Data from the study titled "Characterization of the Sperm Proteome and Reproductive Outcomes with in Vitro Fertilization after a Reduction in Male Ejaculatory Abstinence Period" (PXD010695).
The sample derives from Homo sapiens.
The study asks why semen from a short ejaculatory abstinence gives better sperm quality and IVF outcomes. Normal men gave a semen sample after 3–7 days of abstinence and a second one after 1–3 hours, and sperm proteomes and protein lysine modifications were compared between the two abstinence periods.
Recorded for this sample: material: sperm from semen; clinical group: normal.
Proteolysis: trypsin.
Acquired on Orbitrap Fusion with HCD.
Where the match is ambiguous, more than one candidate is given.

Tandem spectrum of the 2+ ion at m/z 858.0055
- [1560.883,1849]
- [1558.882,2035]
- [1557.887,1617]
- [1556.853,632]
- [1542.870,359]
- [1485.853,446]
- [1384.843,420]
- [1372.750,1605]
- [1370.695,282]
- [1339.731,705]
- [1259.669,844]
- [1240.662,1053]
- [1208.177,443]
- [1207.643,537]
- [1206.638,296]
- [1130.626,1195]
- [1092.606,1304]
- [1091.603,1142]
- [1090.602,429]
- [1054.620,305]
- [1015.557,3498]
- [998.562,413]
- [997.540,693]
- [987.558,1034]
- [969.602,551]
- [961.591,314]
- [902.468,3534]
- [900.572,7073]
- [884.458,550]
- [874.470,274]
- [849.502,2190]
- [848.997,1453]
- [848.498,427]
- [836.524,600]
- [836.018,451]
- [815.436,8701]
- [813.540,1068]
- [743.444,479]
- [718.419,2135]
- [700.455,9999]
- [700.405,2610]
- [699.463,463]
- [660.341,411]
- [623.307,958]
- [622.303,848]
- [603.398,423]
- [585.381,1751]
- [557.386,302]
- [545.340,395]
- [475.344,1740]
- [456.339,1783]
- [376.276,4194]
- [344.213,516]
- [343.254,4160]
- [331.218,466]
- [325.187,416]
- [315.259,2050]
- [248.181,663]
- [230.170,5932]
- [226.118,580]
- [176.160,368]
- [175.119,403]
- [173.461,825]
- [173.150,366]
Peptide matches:
1. [TMT6plex]-ILEDN[Deamidated]SIPQVK[TMT6plex], 0.99
Mods: a TMT 6/10/11-plex tag on the N-terminus, deamidation on N5 and a TMT 6/10/11-plex tag on K11
Error: +2.7 ppm
Share of listed intensity explained: 75%
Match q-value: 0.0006
Protein's organism: Homo sapiens
Residues the ladder does not order: none
Peaks accounted for: 226.118: internal PQ; 230.170: whole tag; 315.259: a(1); 325.187: internal PQV; 343.254: b(1); 376.276: y(1); 456.339: b(2); 475.344: y(2); 557.386: a(3); 585.381: b(3); 603.398: y(3); 700.405: b(4); 700.455: y(4); 813.540: y(5); 815.436: b(5); 848.997: precursor-H2O++; 849.502: precursor-H2O++ iso1; 874.470: a(6); 884.458: b(6)-H2O; 900.572: y(6); 902.468: b(6); 987.558: a(7); 997.540: b(7)-H2O; 1015.557: b(7); 1130.626: y(8); 1240.662: b(9); 1259.669: y(9); 1339.731: b(10); 1372.750: y(10)